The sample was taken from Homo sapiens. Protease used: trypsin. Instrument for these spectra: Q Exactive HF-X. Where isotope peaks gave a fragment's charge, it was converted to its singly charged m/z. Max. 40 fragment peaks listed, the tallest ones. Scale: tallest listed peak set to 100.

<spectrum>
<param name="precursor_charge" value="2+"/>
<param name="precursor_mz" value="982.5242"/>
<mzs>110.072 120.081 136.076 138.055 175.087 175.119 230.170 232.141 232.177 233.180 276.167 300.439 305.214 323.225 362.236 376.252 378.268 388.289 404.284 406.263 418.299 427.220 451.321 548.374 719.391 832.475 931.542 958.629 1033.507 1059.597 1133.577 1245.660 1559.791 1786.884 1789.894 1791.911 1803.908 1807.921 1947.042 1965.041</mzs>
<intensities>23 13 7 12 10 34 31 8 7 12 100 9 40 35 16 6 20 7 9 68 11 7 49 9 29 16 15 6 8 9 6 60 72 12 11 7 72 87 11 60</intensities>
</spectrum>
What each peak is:
175.12 → y1
276.17 → y2
1033.51 → y8
1245.66 → y10
406.26 → b1
719.39 → b4
832.48 → b5
931.54 → b6
1059.60 → b7
378.27 → a1
427.22 → internal PTDL
305.21 → intact tag
Match: [TMTpro]-TPTDLVQLW[Oxidation]QADTR, medium, 70%